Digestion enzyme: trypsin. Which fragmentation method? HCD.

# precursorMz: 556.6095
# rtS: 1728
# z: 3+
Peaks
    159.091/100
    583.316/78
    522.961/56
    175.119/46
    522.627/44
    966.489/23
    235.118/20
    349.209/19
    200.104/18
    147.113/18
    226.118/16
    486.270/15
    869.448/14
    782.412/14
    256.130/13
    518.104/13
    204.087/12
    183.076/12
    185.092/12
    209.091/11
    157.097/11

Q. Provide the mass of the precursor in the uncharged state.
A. Using (m/z − 1.00728) × 3, the mass is 1666.807 Da.

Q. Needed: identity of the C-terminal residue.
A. K = lysine.

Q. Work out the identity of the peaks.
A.
m/z 159.091: immonium W
m/z 583.316: y5
m/z 966.489: y9
m/z 235.118: internal PH
m/z 349.209: y3
m/z 200.104: internal AQ
m/z 147.113: y1
m/z 226.118: b2-NH3
m/z 486.270: y4
m/z 869.448: y8
m/z 782.412: y7
m/z 256.130: internal PSA
m/z 185.092: internal PS
m/z 157.097: internal PS-CO

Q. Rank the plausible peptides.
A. NKDGTWPSAQPHTTK
Confidence: high, 99%
Also possible: none close

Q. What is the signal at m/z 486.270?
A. You are looking at y4 at m/z 486.270, which corresponds to the last 4 residues (HTTK), charge 1+.

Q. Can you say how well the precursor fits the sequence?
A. The theoretical value, m/z 556.6094, yields a relative error of +0.2 ppm.

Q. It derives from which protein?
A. Ubiquitin carboxyl-terminal hydrolase (USP11, F6PT23), residues 227 to 241.

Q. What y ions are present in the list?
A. y1, y3, y4, y5, y7, y8 and y9.